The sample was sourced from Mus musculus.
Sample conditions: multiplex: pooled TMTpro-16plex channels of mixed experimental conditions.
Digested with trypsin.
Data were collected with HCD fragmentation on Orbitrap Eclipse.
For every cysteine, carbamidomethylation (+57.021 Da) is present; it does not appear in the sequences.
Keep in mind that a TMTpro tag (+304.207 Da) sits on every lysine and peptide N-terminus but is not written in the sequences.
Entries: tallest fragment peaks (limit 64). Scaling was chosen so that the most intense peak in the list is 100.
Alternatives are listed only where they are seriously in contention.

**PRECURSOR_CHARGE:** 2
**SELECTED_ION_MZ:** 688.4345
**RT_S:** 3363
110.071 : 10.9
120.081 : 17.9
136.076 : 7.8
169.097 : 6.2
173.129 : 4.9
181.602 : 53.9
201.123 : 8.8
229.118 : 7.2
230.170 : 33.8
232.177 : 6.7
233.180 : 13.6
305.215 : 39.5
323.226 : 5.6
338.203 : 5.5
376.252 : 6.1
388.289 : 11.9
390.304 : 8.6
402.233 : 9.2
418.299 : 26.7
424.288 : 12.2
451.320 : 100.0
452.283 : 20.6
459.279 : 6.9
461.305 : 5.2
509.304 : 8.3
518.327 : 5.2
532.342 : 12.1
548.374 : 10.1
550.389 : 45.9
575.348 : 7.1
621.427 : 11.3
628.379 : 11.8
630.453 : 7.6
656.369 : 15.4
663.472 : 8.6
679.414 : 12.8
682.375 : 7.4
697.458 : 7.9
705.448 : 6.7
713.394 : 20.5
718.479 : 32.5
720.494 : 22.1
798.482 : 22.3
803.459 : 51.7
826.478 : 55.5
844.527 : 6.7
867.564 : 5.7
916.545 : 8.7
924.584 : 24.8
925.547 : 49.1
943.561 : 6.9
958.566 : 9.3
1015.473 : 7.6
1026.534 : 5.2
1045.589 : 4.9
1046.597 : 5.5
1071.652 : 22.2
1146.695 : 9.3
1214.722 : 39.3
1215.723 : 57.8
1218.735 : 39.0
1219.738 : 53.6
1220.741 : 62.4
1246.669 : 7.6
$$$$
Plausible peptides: {"FGFGLVK": "99%"}
Mods: only the fixed ones | Chemical formula: C55[13C]14H108N10[15N]4O14 | Theoretical neutral mass: 1374.8521 Da | Precursor error: +1.7 ppm | Explained intensity: 39% | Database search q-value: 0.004 | Measured neutral mass: 1374.854 Da | Stretches of unproven order: none
Fragment annotation:
ion	m/z
y1	451.320
y2	550.389
y3	663.472
y4	720.494
y5	867.564
y6	924.584
b1	452.283
b2	509.304
b3	656.369
b4	713.394
b5	826.478
b6	925.547
a1	424.288
a3	628.379
a5	798.482
F immonium	120.081
intact tag	305.215